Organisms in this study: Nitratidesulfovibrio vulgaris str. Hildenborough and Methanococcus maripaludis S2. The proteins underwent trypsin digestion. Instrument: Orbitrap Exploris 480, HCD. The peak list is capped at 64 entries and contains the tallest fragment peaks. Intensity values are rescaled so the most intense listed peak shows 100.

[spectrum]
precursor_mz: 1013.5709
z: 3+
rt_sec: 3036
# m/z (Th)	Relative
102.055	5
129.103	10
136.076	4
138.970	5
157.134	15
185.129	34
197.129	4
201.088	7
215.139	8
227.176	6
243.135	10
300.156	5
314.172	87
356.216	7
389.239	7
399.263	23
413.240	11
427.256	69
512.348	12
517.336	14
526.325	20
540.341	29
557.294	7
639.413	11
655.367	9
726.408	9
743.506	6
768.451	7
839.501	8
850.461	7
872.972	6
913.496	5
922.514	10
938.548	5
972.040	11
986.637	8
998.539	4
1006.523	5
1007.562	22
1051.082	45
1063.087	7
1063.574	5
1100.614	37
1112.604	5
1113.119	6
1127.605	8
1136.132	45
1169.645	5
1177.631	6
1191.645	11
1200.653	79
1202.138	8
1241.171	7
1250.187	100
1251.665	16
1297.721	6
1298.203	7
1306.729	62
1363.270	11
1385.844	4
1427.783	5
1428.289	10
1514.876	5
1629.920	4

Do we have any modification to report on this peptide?
None to report.

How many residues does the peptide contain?
Residues: 28.

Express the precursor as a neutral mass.
It comes to 3037.691 Da, via (m/z − 1.00728) × 3.

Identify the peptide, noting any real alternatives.
LAEIIVEAVSAVVDDEGKVDKDLIKIEK
ID confidence: very strong

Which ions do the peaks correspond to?
102.055  imm. E
129.103  y1-18
157.134  a2
185.129  b2
201.088  internal AE
215.139  internal EI-28
227.176  internal II
243.135  internal EI
300.156  internal VEA
314.172  b3
389.239  y3
399.263  a4
413.240  internal IVEA
427.256  b4
512.348  a5
517.336  y4
540.341  b5
639.413  b6
743.506  y6
768.451  b7
839.501  b8
872.972  y15(2+)
913.496  y16-18(2+)
922.514  y16(2+)
938.548  b9
972.040  y17(2+)
986.637  y8
1007.562  y18(2+)
1051.082  y19(2+)
1100.614  y20(2+)
1127.605  y21-17(2+)
1136.132  y21(2+)
1191.645  y22-18(2+)
1200.653  y22(2+)
1241.171  y23-18(2+)
1250.187  y23(2+)
1297.721  y24-18(2+)
1298.203  y24-17(2+)
1306.729  y24(2+)
1363.270  y25(2+)
1385.844  y12
1427.783  y26(2+)
1428.289  y26(2+)+i
1514.876  y13
1629.920  y14

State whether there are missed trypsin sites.
Missed sites: 3, after K18, K21 and K25.

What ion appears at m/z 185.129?
m/z 185.129, ion b2, the first 2 residues (LA), charge 1+.